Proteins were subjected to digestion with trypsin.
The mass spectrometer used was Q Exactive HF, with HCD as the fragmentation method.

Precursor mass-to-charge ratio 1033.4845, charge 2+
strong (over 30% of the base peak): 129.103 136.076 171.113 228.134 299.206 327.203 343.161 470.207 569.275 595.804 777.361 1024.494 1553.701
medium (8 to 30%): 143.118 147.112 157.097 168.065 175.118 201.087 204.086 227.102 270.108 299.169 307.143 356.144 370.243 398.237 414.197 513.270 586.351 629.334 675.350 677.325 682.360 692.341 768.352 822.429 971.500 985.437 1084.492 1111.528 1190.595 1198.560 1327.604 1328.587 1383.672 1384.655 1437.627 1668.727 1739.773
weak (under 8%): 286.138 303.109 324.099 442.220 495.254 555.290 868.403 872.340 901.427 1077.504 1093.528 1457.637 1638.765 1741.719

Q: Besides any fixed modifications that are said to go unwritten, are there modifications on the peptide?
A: Yes, the following: carbamidomethylation on C18.

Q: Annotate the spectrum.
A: 147.112 y1+ +K | 307.143 y2+ +C[Carbamidomethyl] | 470.207 y3+ +Y | 569.275 y4+ +V | 682.360 y5+ +I | 1024.494 y8+ +PNM | 1111.528 y9+ +S | 1198.560 y10+ +S | 1327.604 y11+ +E | 1553.701 y13+ +PE | 777.361 y13++ | 1668.727 y14+ +D | 1739.773 y15+ +A | 171.113 b2+ +AV | 228.134 b3+ +G | 327.203 b4+ +V | 398.237 b5+ +A | 513.270 b6+ +D | 868.403 b9+ +PEE | 129.103 y1-H2O+ | 768.352 y13-H2O++ | 495.254 b6-H2O+ | 143.118 a2+ | 299.206 a4+ | 370.243 a5+ | 157.097 VG internal | 227.102 PE internal | 286.138 VAD internal | 343.161 GVAD internal | 356.144 PEE internal | 136.076 imm. Y

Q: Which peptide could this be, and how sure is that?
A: AVGVADPEESSPNMIVYC[Carbamidomethyl]K
Reliability: secure, 99%
Competing matches: n/a

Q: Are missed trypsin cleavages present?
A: None present.

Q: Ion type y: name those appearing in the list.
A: y1, y2, y3, y4, y5, y8, y9, y10, y11, y13, y14 and y15.

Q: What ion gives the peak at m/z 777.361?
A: Peak m/z 777.361 -> y13++: the last 13 residues (PEESSPNMIVYCK), charge 2+.